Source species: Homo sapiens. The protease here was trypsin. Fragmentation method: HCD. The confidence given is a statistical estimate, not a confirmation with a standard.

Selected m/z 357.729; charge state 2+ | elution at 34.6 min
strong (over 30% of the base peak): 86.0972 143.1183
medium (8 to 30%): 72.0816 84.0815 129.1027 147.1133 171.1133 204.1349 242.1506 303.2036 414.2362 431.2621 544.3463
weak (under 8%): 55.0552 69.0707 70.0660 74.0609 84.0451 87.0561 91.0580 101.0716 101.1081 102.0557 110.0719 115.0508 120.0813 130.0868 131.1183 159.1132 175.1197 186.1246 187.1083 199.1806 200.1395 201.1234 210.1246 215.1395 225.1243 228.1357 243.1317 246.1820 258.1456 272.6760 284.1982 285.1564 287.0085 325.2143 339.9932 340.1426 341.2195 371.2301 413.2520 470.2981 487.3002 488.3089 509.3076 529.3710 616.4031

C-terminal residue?
It is lysine (K).

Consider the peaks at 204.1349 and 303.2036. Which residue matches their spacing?
For a gap of 99.0687, the match is valine (V), with residue mass 99.0684.

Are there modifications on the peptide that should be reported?
The answer is no.

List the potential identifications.
GLIQVGK [high, 95%]

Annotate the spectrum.
86.0972: imm. L/I
143.1183: a2
303.2036: y3
72.0816: imm. V
544.3463: y5
242.1506: int(IQ)
204.1349: y2
147.1133: y1
171.1133: b2
414.2362: y4-NH3
129.1027: y1-H2O
431.2621: y4
84.0815: imm. K-NH3
130.0868: y1-NH3
413.2520: y4-H2O
186.1246: y2-H2O
272.6760: y5(2+)
341.2195: int(IQV)
200.1395: int(QV-CO)
228.1357: int(QV)
84.0451: imm. Q-NH3
101.0716: imm. Q
284.1982: b3
187.1083: y2-NH3
285.1564: int(QVG)
101.1081: imm. K

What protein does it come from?
DNA-binding protein SATB1 (SATB1, Q01826), residues 130 to 136.